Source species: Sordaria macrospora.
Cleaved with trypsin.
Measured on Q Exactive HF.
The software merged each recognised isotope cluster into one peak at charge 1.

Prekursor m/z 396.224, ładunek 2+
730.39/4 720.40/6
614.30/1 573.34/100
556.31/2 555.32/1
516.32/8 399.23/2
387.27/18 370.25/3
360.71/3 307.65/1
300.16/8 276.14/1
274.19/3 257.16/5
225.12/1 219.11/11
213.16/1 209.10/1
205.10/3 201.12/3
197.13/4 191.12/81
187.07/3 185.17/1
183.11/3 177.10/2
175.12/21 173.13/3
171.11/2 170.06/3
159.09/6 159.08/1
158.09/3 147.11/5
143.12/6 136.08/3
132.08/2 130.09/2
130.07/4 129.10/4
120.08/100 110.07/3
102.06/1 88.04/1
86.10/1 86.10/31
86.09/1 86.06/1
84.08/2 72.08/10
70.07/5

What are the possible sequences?
AFGELVR
Estimated probability: 0.99

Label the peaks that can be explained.
72.08 -> imm. V, 86.10 -> imm. L/I, 102.06 -> imm. E, 120.08 -> imm. F, 158.09 -> y1-17, 159.08 -> internal GE-28, 175.12 -> y1, 177.10 -> internal FG-28, 185.17 -> internal LV-28, 187.07 -> internal GE, 191.12 -> a2, 205.10 -> internal FG, 213.16 -> internal LV, 219.11 -> b2, 257.16 -> y2-17, 274.19 -> y2, 276.14 -> b3, 300.16 -> internal GEL, 360.71 -> y6(2+), 370.25 -> y3-17, 387.27 -> y3, 399.23 -> internal GELV, 516.32 -> y4, 555.32 -> y5-18, 556.31 -> y5-17, 573.34 -> y5, 720.40 -> y6

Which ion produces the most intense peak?
Peak m/z 120.08 -> imm. F: the immonium ion of phenylalanine.